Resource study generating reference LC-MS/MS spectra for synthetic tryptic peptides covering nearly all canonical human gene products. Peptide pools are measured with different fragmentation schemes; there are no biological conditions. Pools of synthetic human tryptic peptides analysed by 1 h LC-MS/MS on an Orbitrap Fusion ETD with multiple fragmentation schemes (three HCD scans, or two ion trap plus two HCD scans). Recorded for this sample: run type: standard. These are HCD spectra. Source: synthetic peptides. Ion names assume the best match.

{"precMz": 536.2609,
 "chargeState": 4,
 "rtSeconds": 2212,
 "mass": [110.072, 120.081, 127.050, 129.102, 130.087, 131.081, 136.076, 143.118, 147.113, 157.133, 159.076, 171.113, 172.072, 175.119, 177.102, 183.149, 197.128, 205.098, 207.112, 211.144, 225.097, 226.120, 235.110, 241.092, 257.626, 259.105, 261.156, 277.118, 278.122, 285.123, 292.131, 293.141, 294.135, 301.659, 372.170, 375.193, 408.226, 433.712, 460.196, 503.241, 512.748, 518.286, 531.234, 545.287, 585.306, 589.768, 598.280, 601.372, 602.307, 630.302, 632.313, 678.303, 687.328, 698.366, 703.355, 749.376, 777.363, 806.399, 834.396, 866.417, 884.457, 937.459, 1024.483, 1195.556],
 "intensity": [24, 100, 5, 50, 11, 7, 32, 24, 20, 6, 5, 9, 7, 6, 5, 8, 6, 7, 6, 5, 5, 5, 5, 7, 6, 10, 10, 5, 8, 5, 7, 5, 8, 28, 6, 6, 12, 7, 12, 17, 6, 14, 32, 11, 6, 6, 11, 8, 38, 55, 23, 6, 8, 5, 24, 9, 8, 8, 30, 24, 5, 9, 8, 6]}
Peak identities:
immonium H: 110.072
immonium F: 120.081
y1-H2O: 129.102
y1-NH3: 130.087
y2++: 131.081
immonium Y: 136.076
int(AV-CO): 143.118
y1: 147.113
int(SA): 159.076
int(AV): 171.113
int(GN): 172.072
int(FG-CO): 177.102
int(FG): 205.098
int(AY-CO): 207.112
int(SH): 225.097
int(AY): 235.110
int(GNS-H2O): 241.092
int(GNS): 259.105
y2: 261.156
int(SHF): 372.170
y3: 408.226
y7++: 433.712
b4: 460.196
a5: 503.241
y9++: 512.748
b5: 531.234
y4: 545.287
y11-NH3++: 589.768
y11++: 598.280
a6: 602.307
b6: 630.302
y5: 632.313
y6: 703.355
a7: 749.376
b7: 777.363
y15++: 806.399
b8: 834.396
y7: 866.417
y8: 937.459
y9: 1024.483
y11: 1195.556
Suggested sequence: GMRDAVFGLGNSAYASHFNK (99%)
Modified residues: none; Precursor mass error: +1.5 ppm; Matched intensity: 81%; Backbone bonds with an ion: 15 of 19; Neutral mass: 2141.014 Da; Stretches of unproven order: G1-D4, G10-N11